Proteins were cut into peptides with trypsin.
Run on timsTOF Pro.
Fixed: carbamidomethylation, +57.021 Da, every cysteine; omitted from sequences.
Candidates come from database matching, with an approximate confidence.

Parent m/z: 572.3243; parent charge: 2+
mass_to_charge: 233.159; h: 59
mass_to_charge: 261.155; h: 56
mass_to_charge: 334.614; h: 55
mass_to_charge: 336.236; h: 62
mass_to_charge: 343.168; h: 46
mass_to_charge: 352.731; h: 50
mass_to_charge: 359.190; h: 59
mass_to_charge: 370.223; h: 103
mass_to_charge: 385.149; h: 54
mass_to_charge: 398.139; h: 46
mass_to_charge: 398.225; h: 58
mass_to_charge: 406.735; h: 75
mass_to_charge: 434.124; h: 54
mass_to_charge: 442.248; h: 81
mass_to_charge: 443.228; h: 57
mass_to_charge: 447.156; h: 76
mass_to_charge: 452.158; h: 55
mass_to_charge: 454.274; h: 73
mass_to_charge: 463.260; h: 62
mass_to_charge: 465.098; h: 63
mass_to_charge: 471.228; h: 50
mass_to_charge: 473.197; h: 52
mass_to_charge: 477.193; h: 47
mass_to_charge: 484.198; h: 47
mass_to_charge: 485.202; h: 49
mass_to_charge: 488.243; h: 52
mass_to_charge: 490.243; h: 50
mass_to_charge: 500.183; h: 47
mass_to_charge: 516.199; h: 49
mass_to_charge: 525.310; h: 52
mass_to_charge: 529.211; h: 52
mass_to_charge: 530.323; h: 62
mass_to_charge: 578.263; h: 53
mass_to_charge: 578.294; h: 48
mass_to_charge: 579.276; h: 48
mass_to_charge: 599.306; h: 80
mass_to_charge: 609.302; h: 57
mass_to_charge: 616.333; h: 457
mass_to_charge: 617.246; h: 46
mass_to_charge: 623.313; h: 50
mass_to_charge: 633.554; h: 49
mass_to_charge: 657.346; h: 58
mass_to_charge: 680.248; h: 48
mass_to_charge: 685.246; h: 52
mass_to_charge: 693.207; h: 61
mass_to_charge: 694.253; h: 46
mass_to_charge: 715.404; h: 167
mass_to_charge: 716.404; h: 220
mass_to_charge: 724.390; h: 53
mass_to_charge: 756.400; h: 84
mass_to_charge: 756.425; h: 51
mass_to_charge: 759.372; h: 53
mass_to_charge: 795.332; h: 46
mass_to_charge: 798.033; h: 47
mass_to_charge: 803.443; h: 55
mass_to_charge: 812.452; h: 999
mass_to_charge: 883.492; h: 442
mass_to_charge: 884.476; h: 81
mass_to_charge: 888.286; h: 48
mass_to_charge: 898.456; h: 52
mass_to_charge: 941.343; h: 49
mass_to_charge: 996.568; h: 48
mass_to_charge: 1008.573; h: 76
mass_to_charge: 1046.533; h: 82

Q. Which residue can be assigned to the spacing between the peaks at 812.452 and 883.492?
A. Between the peaks lies a gap of 71.040, matching alanine (A), for which the residue mass is 71.037.

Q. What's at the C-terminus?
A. Lysine, K.

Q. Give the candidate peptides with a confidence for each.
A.
1. FLAPVTRPDK	0.99

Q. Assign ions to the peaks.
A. a2 at 233.16, b2 at 261.16, y3 at 359.19, y7-NH3^2+ at 398.23, y7^2+ at 406.74, y8^2+ at 442.25, internal-PVTR at 454.27, y5-NH3 at 599.31, y5 at 616.33, y6 at 715.40, y7 at 812.45, y8 at 883.49, y9 at 996.57